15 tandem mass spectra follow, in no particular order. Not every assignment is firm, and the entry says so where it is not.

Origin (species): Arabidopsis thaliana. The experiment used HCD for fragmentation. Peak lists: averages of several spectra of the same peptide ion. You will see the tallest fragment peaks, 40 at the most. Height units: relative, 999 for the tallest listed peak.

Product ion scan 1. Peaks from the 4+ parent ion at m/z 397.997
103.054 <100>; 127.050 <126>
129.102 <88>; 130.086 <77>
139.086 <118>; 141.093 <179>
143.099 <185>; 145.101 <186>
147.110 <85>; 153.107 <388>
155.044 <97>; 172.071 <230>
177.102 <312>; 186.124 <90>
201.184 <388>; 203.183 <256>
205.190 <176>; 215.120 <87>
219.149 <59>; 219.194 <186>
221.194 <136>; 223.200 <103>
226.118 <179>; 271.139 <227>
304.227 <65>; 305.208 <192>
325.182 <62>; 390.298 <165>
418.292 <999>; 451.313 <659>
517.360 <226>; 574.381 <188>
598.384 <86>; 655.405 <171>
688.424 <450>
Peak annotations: 451.313 [y_1 +K[iTRAQ8plex]]; 598.384 [y_2 +F]; 655.405 [y_3 +G]; 418.292 [b_1 +[iTRAQ8plex]-I]; 517.360 [b_2 +V]; 574.381 [b_3 +G]; 688.424 [b_4 +N]; 390.298 [a_1]; 172.071 [internal-GN]; 271.139 [internal-VGN]; 305.208 [cleaved tag]
Top candidate: [iTRAQ8plex]-IVGNVFGFK[iTRAQ8plex]
Probability: 99%
Intensity explained: 49%

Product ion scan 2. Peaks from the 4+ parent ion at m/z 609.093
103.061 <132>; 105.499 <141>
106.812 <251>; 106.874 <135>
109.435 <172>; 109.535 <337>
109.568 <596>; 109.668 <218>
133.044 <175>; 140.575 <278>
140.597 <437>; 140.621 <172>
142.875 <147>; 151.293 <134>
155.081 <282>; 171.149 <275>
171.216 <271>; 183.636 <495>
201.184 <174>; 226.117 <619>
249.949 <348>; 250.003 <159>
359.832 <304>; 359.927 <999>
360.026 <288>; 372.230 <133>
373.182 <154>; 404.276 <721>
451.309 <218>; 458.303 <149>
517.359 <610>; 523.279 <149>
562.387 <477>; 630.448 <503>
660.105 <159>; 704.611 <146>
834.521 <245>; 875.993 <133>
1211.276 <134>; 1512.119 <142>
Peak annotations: 451.309 [y_1 +K[iTRAQ8plex]]; 404.276 [b_1 +[iTRAQ8plex]-V]; 517.359 [b_2 +I]; 630.448 [b_3 +L]; 834.521 [b_5 +FG]; 133.044 [imm(C(cam))]
Top candidate: [iTRAQ8plex]-VILFGVPGAFTPTC[Carbamidomethyl]SMK[iTRAQ8plex]
Probability: 90%
Intensity explained: 21%

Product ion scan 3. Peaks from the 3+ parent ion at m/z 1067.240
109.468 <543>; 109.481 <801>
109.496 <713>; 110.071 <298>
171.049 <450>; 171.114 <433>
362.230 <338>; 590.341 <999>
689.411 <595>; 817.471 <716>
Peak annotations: 362.230 [b_1 +[iTRAQ8plex]-G]; 590.341 [b_3 +ID]; 689.411 [b_4 +V]; 817.471 [b_5 +Q]; 110.071 [imm(H)]
Top candidate: [iTRAQ8plex]-GIDVQQVSLVINFDLPTQPENYLHR
Probability: 60%

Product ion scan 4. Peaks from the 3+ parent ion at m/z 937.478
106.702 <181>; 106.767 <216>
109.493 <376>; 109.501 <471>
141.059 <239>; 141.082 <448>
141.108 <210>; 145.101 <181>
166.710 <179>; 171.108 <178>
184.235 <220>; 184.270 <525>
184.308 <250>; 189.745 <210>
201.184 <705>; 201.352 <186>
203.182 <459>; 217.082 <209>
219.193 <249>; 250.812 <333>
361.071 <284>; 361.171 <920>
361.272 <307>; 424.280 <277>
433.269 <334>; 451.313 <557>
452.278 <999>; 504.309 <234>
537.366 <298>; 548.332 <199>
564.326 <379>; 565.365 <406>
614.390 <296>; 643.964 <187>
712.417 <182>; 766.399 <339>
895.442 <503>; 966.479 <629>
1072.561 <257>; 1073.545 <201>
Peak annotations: 451.313 [y_1 +K[iTRAQ8plex]]; 614.390 [y_2 +Y]; 1073.545 [y_6]; 433.269 [b_1 +[iTRAQ8plex]-Q]; 504.309 [b_2 +A]; 766.399 [b_4 +FD]; 895.442 [b_5 +E]; 966.479 [b_6 +A]
Top candidate: [iTRAQ8plex]-QAFDEAISELDTLNEESYK[iTRAQ8plex]
Probability: 90%
Intensity explained: 22%

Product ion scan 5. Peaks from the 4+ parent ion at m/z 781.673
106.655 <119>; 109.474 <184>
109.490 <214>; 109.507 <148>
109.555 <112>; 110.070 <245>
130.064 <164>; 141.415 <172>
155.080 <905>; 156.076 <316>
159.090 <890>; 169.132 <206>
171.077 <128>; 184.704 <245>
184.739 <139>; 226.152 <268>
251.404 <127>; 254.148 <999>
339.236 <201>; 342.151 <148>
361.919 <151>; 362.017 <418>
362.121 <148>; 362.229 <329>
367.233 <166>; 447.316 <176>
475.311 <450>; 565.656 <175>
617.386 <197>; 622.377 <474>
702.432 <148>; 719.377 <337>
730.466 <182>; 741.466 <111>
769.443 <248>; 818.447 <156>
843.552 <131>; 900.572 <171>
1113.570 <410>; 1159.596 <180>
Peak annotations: 156.076 [y_1 +H]; 342.151 [y_2 +W]; 362.229 [b_1 +[iTRAQ8plex]-G]; 475.311 [b_2 +I]; 622.377 [b_3 +F]; 769.443 [b_4 +F]; 1113.570 [b_7 +TQD]; 447.316 [a_2]; 254.148 [internal-PGV]; 367.233 [internal-LPGV]; 110.070 [imm(H)]; 159.090 [imm(W)]
Top candidate: [iTRAQ8plex]-GIFFTQDWVSLPGVLPVASGGIHVWH
Probability: 90%
Intensity explained: 45%

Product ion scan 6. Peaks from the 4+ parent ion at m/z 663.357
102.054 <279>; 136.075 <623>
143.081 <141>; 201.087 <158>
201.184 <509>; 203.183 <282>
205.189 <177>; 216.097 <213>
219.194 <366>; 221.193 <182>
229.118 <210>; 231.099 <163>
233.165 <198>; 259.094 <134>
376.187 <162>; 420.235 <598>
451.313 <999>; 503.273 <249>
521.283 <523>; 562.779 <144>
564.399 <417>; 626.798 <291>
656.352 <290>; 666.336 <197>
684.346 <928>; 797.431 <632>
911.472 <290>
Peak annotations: 451.313 [y_1 +K[iTRAQ8plex]]; 564.399 [y_2 +L]; 420.235 [b_1 +[iTRAQ8plex]-D]; 521.283 [b_2 +T]; 684.346 [b_3 +Y]; 797.431 [b_4 +L]; 911.472 [b_5 +N]; 503.273 [b_2-H2O]; 666.336 [b_3-H2O]; 656.352 [a_3]; 143.081 [internal-AA]; 201.087 [internal-AE]; 216.097 [internal-NT]; 229.118 [internal-ID]; 231.099 [internal-TE]; 259.094 [internal-EE]; 376.187 [internal-FID]; 102.054 [imm(E)]; 136.075 [imm(Y)]
Top candidate: [iTRAQ8plex]-DTYLNTEEFIDAVAAELK[iTRAQ8plex]
Probability: 90%
Intensity explained: 77%

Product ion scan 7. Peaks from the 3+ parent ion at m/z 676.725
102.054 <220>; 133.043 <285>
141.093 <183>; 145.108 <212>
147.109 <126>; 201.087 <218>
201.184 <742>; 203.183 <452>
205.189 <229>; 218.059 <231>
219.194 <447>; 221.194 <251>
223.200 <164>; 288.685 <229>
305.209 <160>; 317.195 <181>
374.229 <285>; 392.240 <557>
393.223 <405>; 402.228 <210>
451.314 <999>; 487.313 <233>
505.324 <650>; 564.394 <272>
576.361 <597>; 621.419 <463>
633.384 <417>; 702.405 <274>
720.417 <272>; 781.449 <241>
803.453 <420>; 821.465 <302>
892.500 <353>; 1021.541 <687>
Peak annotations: 451.314 [y_1 +K[iTRAQ8plex]]; 564.394 [y_2 +L]; 621.419 [y_3 +G]; 781.449 [y_4 +C[Carbamidomethyl]]; 392.240 [b_1 +[iTRAQ8plex]-S]; 505.324 [b_2 +I]; 576.361 [b_3 +A]; 633.384 [b_4 +G]; 720.417 [b_5 +S]; 821.465 [b_6 +T]; 892.500 [b_7 +A]; 1021.541 [b_8 +E]; 487.313 [b_2-H2O]; 702.405 [b_5-H2O]; 803.453 [b_6-H2O]; 201.087 [internal-AE]; 218.059 [internal-C[Carbamidomethyl]G]; 102.054 [imm(E)]; 133.043 [imm(C(cam))]; 305.209 [cleaved tag]
Top candidate: [iTRAQ8plex]-SIAGSTAEILC[Carbamidomethyl]GLK[iTRAQ8plex]
Probability: 99%
Intensity explained: 66%

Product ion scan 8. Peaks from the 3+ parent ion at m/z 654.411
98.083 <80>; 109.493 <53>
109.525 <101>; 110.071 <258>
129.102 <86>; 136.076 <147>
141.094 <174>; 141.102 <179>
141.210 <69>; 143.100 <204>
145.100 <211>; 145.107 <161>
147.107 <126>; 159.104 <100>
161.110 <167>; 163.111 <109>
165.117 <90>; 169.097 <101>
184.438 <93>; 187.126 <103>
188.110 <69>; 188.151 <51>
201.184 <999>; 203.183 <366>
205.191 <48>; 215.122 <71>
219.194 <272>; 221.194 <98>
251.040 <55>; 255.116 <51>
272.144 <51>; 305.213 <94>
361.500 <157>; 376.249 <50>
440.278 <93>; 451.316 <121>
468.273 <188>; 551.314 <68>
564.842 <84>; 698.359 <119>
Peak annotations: 451.316 [y_1 +K[iTRAQ8plex]]; 468.273 [b_1 +[iTRAQ8plex]-Y]; 698.359 [b_3 +TE]; 551.314 [b_2-H2O]; 440.278 [a_1]; 136.076 [imm(Y)]; 305.213 [cleaved tag]
Top candidate: [iTRAQ8plex]-YTEVK[iTRAQ8plex]PALK[iTRAQ8plex]
Probability: 90%
Intensity explained: 15%

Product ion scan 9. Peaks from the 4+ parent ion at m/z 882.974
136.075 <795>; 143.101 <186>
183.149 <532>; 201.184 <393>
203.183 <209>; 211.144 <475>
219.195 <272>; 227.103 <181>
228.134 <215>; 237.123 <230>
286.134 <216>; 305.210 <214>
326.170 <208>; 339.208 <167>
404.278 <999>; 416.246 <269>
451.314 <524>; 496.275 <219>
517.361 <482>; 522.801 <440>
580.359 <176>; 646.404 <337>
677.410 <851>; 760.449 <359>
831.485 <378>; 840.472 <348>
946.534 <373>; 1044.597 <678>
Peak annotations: 451.314 [y_1 +K[iTRAQ8plex]]; 580.359 [y_2 +E]; 677.410 [y_3 +P]; 339.208 [y_3++]; 840.472 [y_4 +Y]; 404.278 [b_1 +[iTRAQ8plex]-V]; 517.361 [b_2 +I]; 646.404 [b_3 +E]; 760.449 [b_4 +N]; 831.485 [b_5 +A]; 1044.597 [b_7 +NV]; 183.149 [internal-PL-CO]; 211.144 [internal-PL]; 227.103 [internal-PE]; 228.134 [internal-VQ]; 286.134 [internal-LGD]; 326.170 [internal-DPL]; 496.275 [internal-PLLGD]; 136.075 [imm(Y)]; 305.210 [cleaved tag]
Top candidate: [iTRAQ8plex]-VIENANVIMATYEDPLLGDVQVYPEK[iTRAQ8plex]
Probability: 90%
Intensity explained: 78%

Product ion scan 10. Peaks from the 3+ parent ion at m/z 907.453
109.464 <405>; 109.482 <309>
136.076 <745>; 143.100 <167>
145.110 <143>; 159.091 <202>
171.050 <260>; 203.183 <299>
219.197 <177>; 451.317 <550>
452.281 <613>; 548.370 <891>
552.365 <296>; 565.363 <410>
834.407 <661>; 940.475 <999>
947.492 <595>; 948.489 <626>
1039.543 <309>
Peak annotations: 451.317 [y_1 +K[iTRAQ8plex]]; 552.365 [y_2 +T]; 452.281 [b_1 +[iTRAQ8plex]-F]; 565.363 [b_2 +I]; 940.475 [b_5 +MDE]; 1039.543 [b_6 +V]; 136.076 [imm(Y)]; 159.091 [imm(W)]
Top candidate: [iTRAQ8plex]-FIMDEVYDMELYEWTK[iTRAQ8plex]
Probability: 90%
Intensity explained: 48%

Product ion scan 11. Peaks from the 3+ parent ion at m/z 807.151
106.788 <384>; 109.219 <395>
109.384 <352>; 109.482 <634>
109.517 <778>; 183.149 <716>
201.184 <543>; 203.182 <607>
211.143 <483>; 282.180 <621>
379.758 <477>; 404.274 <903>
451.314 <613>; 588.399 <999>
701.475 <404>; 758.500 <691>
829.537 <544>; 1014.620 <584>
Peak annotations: 451.314 [y_1 +K[iTRAQ8plex]]; 404.274 [b_1 +[iTRAQ8plex]-V]; 588.399 [b_3 +AI]; 701.475 [b_4 +L]; 758.500 [b_5 +G]; 829.537 [b_6 +A]; 1014.620 [b_9 +AGG]; 183.149 [internal-PL-CO]; 211.143 [internal-PL]; 282.180 [internal-PLA]
Top candidate: [iTRAQ8plex]-VAILGAAGGIGQPLAMLMK[iTRAQ8plex]
Probability: 90%
Intensity explained: 61%

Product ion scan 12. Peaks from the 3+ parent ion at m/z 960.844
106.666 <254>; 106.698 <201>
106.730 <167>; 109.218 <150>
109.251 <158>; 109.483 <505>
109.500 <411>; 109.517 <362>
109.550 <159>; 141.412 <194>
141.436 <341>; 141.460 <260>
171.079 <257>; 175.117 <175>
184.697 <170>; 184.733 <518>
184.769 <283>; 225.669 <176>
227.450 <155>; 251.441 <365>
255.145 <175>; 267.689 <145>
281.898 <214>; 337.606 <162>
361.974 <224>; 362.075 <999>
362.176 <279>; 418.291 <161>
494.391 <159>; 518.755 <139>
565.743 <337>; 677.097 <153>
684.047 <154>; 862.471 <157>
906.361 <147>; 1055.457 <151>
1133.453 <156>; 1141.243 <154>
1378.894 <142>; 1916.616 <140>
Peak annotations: 175.117 [y_1 +R]; 418.291 [b_1 +[iTRAQ8plex]-I]; 862.471 [b_5]
Top candidate: [iTRAQ8plex]-IESIDSLTNLEEIILASDGAM[Oxidation]VAR
Probability: 60%

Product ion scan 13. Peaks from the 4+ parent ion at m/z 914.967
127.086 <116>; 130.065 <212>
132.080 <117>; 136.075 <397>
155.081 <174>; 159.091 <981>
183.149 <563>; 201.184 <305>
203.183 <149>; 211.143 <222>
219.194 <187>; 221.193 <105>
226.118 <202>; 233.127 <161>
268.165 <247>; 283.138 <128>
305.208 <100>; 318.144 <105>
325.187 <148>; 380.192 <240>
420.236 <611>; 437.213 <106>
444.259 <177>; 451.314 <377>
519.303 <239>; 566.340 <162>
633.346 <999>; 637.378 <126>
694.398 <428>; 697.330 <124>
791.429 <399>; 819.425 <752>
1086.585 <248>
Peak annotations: 451.314 [y_1 +K[iTRAQ8plex]]; 566.340 [y_2 +D]; 637.378 [y_3 +A]; 694.398 [y_4 +G]; 420.236 [b_1 +[iTRAQ8plex]-D]; 519.303 [b_2 +V]; 633.346 [b_3 +N]; 819.425 [b_4 +W]; 1086.585 [b_7 +PLG]; 791.429 [a_4]; 127.086 [internal-PG-CO]; 155.081 [internal-PG]; 183.149 [internal-PL-CO]; 211.143 [internal-PL]; 226.118 [internal-PQ]; 268.165 [internal-PLG]; 283.138 [internal-GPQ]; 318.144 [internal-GPY]; 325.187 [internal-PIGG]; 380.192 [internal-PGPQ]; 437.213 [internal-PGPQG]; 136.075 [imm(Y)]; 159.091 [imm(W)]; 305.208 [cleaved tag]
Top candidate: [iTRAQ8plex]-DVNWPLGWPIGGFPGPQGPYYC[Carbamidomethyl]SIGADK[iTRAQ8plex]
Probability: 90%
Intensity explained: 84%

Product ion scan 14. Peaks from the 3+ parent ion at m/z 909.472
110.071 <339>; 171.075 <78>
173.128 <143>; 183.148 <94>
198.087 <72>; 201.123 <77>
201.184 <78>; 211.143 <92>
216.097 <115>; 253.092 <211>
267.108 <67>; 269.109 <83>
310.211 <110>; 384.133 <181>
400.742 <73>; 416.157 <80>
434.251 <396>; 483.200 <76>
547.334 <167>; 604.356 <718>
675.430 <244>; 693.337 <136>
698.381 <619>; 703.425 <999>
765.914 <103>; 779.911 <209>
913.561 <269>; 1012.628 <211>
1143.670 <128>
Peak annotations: 693.337 [y_7]; 434.251 [b_1 +[iTRAQ8plex]-E]; 547.334 [b_2 +L]; 604.356 [b_3 +G]; 703.425 [b_4 +V]; 913.561 [b_6 +PI]; 1012.628 [b_7 +V]; 1143.670 [b_8 +M]; 698.381 [b_10++ +HD]; 779.911 [b_11++ +Y]; 201.123 [y_2-H2O]; 675.430 [a_4]; 183.148 [internal-PI-CO]; 198.087 [internal-NT-H2O]; 211.143 [internal-PI]; 216.097 [internal-NT]; 253.092 [internal-HD]; 269.109 [internal-MH]; 310.211 [internal-VPI]; 384.133 [internal-MHD]; 416.157 [internal-HDY]; 483.200 [internal-VMHD]; 110.071 [imm(H)]
Top candidate: [iTRAQ8plex]-ELGVPIVMHDYLTGGFTANTSLS
Probability: 90%
Intensity explained: 91%

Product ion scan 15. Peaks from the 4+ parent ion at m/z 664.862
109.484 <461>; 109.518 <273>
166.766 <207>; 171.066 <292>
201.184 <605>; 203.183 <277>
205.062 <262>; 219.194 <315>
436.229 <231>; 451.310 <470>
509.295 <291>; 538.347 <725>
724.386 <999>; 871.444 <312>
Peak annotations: 451.310 [y_1 +K[iTRAQ8plex]]; 538.347 [y_2 +S]; 509.295 [b_2 +[iTRAQ8plex]-GF]; 724.386 [b_4 +TN]; 871.444 [b_5 +F]; 205.062 [internal-M[Oxidation]G]
Top candidate: [iTRAQ8plex]-GFTNFALDFLM[Oxidation]GGVSAAVSK[iTRAQ8plex]
Probability: 90%
Intensity explained: 53%